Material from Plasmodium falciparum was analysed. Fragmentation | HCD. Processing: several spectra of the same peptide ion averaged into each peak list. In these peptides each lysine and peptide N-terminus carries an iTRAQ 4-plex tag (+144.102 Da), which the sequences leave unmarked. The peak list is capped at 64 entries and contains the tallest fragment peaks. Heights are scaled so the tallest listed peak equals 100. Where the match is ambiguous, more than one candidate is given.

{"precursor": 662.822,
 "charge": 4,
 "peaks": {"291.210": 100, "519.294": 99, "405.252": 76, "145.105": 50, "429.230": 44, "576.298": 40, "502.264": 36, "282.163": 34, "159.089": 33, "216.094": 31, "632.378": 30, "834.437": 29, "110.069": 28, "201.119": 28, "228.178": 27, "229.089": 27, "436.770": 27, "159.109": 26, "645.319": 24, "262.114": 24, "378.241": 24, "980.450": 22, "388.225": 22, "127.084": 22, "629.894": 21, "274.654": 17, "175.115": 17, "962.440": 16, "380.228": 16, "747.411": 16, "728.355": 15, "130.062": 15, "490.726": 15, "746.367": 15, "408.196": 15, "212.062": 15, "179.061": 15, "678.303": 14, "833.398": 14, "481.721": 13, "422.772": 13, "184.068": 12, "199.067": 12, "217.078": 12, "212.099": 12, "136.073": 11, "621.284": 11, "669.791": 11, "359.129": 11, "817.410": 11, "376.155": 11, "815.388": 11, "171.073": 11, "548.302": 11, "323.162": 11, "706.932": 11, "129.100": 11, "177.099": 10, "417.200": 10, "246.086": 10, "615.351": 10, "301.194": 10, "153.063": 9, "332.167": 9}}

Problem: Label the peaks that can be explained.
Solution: y1 +K = 291.210; y2 +N = 405.252; y3 +N = 519.294; y4 +I = 632.378; y5 +D = 747.411; y6 +S = 834.437; b1 +H = 282.163; b2 +F = 429.230; b3 +F = 576.298; b4++ +S = 332.167; b7 +TSE = 980.450; b7++ = 490.726; b9++ +FN = 621.284; b10++ +N = 678.303; y2-NH3 = 388.225; y3-NH3 = 502.264; y4-NH3 = 615.351; y6-NH3 = 817.410; b4-H2O = 645.319; b4-H2O++ = 323.162; b5-H2O = 746.367; b6-H2O = 833.398; b6-H2O++ = 417.200; b7-H2O = 962.440; b7-H2O++ = 481.721; b10-NH3++ = 669.791; a3 = 548.302; internal SE-H2O = 199.067; internal LS = 201.119; internal SQ = 216.094; internal SE = 217.078; internal NN = 229.089; internal NM = 246.086; internal FN = 262.114; internal FNN = 376.155; H immonium = 110.069; cleaved tag = 145.105

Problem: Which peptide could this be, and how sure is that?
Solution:
1. HFFSTSEFNNMSQLSDINNK - 0.99

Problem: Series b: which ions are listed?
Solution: b1, b2, b3, b4, b7, b9 and b10.

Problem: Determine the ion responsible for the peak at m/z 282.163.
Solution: The ion at m/z 282.163 is b1, corresponding to the first residue (H), charge 1+.

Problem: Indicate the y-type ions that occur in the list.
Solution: y1, y2, y3, y4, y5 and y6.